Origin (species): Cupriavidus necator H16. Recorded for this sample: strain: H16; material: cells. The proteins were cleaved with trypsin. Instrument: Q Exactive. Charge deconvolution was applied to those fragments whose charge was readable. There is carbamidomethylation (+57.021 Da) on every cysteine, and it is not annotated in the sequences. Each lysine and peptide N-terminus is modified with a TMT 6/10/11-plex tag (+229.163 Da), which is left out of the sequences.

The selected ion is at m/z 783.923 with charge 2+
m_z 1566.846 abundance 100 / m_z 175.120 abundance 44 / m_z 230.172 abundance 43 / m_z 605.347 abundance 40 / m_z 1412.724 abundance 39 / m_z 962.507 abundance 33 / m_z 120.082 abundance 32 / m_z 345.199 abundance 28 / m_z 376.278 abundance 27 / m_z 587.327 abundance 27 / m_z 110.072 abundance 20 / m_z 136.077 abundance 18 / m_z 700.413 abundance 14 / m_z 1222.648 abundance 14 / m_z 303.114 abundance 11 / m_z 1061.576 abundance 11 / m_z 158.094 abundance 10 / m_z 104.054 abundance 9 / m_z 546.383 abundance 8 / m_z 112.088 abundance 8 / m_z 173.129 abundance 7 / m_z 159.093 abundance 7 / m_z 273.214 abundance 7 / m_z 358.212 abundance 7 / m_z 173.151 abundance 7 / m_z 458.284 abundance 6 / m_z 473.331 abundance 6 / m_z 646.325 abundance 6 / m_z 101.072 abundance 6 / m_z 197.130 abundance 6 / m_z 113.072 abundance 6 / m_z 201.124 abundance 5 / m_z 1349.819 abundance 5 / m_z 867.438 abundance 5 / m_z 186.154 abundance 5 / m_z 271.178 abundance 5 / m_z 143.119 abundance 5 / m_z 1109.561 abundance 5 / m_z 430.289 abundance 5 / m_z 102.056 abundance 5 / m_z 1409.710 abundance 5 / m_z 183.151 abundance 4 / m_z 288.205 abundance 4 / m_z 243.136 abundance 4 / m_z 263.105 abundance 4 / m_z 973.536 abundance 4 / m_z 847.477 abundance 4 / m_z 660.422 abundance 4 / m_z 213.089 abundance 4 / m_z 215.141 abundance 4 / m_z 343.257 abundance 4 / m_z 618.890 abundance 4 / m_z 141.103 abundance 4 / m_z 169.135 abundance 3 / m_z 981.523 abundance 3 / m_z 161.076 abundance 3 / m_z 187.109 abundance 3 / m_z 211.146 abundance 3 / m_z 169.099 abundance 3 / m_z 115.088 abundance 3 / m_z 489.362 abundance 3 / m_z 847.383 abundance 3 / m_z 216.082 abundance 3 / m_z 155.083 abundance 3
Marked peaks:
mz,ion
175.120,y1
288.205,y2
605.347,y5
867.438,y7
1109.561,y9
1222.648,y10
345.199,b1
458.284,b2
587.327,b3
700.413,b4
847.477,b5
962.507,b6
1061.576,b7
158.094,y1-NH3
271.178,y2-NH3
358.212,y3-NH3
430.289,a2
1566.846,precursor
173.129,internal SL-CO
201.124,internal SL
215.141,internal IE-CO
243.136,internal IE
263.105,internal FD
102.056,imm(E)
104.054,imm(M)
112.088,imm(R-NH3)
120.082,imm(F)
230.172,tag ion
Best hit: DIEIFDVMSLR
Estimated confidence: 99%
Modifications: only the fixed ones; Chemical formula: C67[13C]4H116N15[15N]O21S; Calculated mass: 1565.8326 Da; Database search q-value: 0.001; Source protein: Cyanophycin synthetase (cphA', Q0KDJ9); Residues: 5-15; Taxon: Cupriavidus necator; Measured neutral mass: 1565.831 Da